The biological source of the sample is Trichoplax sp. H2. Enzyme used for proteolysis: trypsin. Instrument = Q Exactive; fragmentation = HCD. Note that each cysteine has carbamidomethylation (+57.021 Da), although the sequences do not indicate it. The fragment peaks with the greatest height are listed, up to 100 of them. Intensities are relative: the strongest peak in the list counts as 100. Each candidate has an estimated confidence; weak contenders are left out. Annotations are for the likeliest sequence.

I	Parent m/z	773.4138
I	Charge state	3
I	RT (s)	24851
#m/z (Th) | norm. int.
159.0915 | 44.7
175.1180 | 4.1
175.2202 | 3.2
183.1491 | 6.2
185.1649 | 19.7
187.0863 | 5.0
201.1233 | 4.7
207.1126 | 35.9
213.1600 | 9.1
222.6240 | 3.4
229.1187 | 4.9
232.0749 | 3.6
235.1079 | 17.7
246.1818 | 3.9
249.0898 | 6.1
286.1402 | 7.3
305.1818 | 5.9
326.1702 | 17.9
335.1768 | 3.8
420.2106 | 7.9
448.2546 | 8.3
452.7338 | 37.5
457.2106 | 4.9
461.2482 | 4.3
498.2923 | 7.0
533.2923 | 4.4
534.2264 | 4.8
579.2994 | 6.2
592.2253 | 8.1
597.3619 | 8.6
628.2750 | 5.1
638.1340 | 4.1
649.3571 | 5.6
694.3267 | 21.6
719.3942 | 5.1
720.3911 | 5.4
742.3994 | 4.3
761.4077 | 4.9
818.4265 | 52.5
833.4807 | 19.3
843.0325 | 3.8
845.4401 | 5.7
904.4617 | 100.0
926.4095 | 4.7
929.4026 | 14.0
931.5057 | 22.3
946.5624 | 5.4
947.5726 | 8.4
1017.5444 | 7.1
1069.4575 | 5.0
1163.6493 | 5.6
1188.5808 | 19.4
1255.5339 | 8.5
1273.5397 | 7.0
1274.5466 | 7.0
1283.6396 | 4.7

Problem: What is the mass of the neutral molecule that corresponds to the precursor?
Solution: Using (m/z − 1.00728) × 3, the mass is 2317.220 Da.

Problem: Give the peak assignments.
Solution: y3 +GMK at 335.1768, y4 +I at 448.2546, y5 +M at 579.2994, y6 +D at 694.3267, y8 +PL at 904.4617, y8 2+ at 452.7338, y9 +L at 1017.5444, b2 +IV at 213.1600, b5 +VDA at 498.2923, b6 +V at 597.3619, b8 +TM(ox) at 845.4401, b11 +LDD at 1188.5808, b12-H2O at 1283.6396, a2 at 185.1649, internal VDA at 286.1402, internal PLD at 326.1702, internal PLDM at 457.2106

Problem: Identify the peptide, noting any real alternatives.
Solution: IVVDAVTM(ox)LDDLLPLDMIGMK
Estimated probability: 0.90

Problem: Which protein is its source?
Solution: T-complex protein 1 subunit eta (TRIADDRAFT_51102, B3SBX6, Trichoplax adhaerens), residues 182 to 202.

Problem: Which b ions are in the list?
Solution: b2, b5, b6, b8 and b11.